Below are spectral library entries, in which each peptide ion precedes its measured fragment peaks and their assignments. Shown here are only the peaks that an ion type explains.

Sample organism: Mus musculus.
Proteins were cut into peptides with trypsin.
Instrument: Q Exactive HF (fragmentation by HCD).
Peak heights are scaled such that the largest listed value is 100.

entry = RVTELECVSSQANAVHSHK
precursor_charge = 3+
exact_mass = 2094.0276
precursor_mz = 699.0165
Peak m/z	Height	assignment
101.072	13	imm(Q)
102.055	12	imm(E)
110.071	22	imm(H)
120.080	6	b2-NH3++
129.102	24	y1-H2O
130.086	12	y1-NH3
147.113	28	y1
216.098	13	int. SQ
225.099	12	int. HS
266.159	11	y2-H2O
284.171	19	y2
353.189	7	y3-H2O
364.701	15	b6++
371.206	26	y3
396.706	11	y7++
416.203	21	b7++
432.231	7	y8++
465.737	16	b8++
486.266	17	b4
487.256	13	y9-H2O++
487.745	11	y9-NH3++
490.252	13	y4-H2O
496.253	7	y9++
500.246	19	b9-H2O++
508.262	46	y4
509.257	38	b9++
530.761	6	y10-H2O++
539.769	15	y10++
543.768	9	b10-H2O++
574.779	8	y11-NH3++
583.286	15	y11++
599.347	23	b5
607.329	17	y5
652.312	15	b12++
678.366	26	y6
693.015	14	precursor-H2O+++
693.340	25	precursor-NH3+++
728.394	63	b6
744.856	25	b14++
775.387	7	y7-NH3
792.415	47	y7
803.399	10	a7
831.403	100	b7
846.406	13	y8-NH3
862.923	9	b16++
863.444	75	y8
930.471	54	b8
960.976	8	y18-H2O++
991.492	16	y9
999.479	15	b9-H2O
1017.503	26	b9
1078.531	28	y10
1086.509	11	b10-H2O
1104.526	19	b10
1165.557	25	y11
1232.584	13	b11
//
Assignment confidence: almost certain

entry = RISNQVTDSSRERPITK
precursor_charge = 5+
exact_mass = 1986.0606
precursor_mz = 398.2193
Peak m/z	Height	assignment
101.072	26	imm(Q)
129.102	50	y1-H2O
130.087	27	y1-NH3
147.113	36	y1
242.197	14	a2
270.194	26	b2
357.225	17	b3
430.566	100	y11+++
463.590	15	y12+++
471.266	24	b4
537.308	37	y9++
586.314	12	y10-NH3++
594.817	41	y10++
599.329	23	b5
645.340	26	y11++
645.847	28	y11++ isotope
//
Assignment confidence: almost certain

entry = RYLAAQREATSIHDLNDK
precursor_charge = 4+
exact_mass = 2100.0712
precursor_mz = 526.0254
Peak m/z	Height	assignment
101.071	21	imm(Q)
102.055	8	imm(E)
110.072	100	imm(H)
129.103	38	y1-H2O
130.086	30	y1-NH3
147.113	33	y1
183.113	7	int. SI-H2O
200.140	21	int. LN-CO
201.124	9	int. SI
228.134	10	int. LN
229.117	5	int. DL
253.092	14	int. HD
262.139	14	y2
376.182	10	y3
489.266	16	y4
494.768	9	b8++
499.937	8	b13+++
504.286	6	b4
521.522	5	precursor-H2O++++
530.287	8	b9++
538.278	65	b14+++
571.805	10	b10-H2O++
575.971	9	b15+++
580.808	12	b10++
604.292	50	y5
624.328	91	b11++
652.328	28	b17+++
652.660	40	b17+++ isotope
680.870	95	b12++
741.351	28	y6
749.395	11	b13++
806.910	6	b14++
//
Assignment confidence: almost certain

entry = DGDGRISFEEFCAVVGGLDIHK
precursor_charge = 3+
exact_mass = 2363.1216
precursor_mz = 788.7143
Peak m/z	Height	assignment
102.055	13	imm(E)
110.072	39	imm(H)
120.081	77	imm(F)
129.102	9	y1-H2O
130.087	8	y1-NH3
147.113	15	y1
251.084	10	int. FC
251.150	10	int. IH
266.161	15	y2-H2O
284.171	39	y2
322.120	7	int. FCA
397.256	17	y3
419.743	13	y8++
512.280	8	y4
553.741	24	b10++
556.305	6	y11++
627.267	20	b11++
629.830	16	y12++
669.776	9	b12-H2O++
678.779	39	b12++
682.388	23	y6
701.318	8	b7
714.294	19	b13++
721.403	7	y7-H2O
722.393	9	y7-NH3
739.409	100	y7
838.477	76	y8
937.543	22	y9
977.424	20	b9
1008.578	12	y10
1106.474	45	b10
1111.589	11	y11
1253.550	8	b11
1356.546	9	b12
1427.587	26	b13
1526.666	8	b14
//
Assignment confidence: almost certain

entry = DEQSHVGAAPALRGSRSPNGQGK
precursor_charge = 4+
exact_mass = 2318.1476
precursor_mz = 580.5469
Peak m/z	Height	assignment
101.071	29	imm(Q)
110.072	40	imm(H)
129.102	39	y1-H2O
130.086	24	y1-NH3
147.113	40	y1
186.124	8	y2-H2O
204.135	11	y2
217.082	30	a2
245.076	26	b2
373.134	12	b3
475.594	10	y14+++
519.527	14	y21++++
519.780	9	y21++++ isotope
522.953	20	y16+++
541.961	100	y17+++
551.790	18	y22++++
569.232	13	a5
574.988	44	y18+++
576.040	21	precursor-H2O++++
576.292	48	precursor-NH3++++
576.540	53	precursor-NH3++++ isotope
597.229	24	b5
620.667	51	y19+++
649.679	35	y20+++
687.343	11	y7
692.371	11	y21+++
696.296	20	b6
704.380	14	y14-NH3++
704.881	18	y14-NH3++ isotope
706.015	10	b21+++
712.891	25	y14++
713.392	35	y14++ isotope
725.017	24	b22+++
748.402	28	y15++
783.925	8	y16++
784.431	14	y16++ isotope
812.439	78	y17++
861.969	37	y18++
//
Assignment confidence: almost certain

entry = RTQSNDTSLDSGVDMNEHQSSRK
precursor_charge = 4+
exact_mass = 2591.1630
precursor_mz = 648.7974
Peak m/z	Height	assignment
173.129	11	int. SL-CO
189.086	8	int. TS
201.123	11	int. SL
230.075	8	int. ND
244.130	8	int. SGV
316.152	9	int. SLD
351.664	8	b6++
386.215	14	b3
436.701	16	b8-H2O++
558.766	22	y9++
587.297	13	b5
616.278	23	y10++
685.816	10	y12-NH3++
694.312	40	y12++
702.314	34	b6
737.843	51	y13++
738.340	59	y13++ isotope
742.394	12	y6
786.344	21	b7-NH3
795.350	100	y14++
803.369	21	b7
851.888	20	y15++
872.380	38	b8-H2O
890.396	32	b8
//
Assignment confidence: almost certain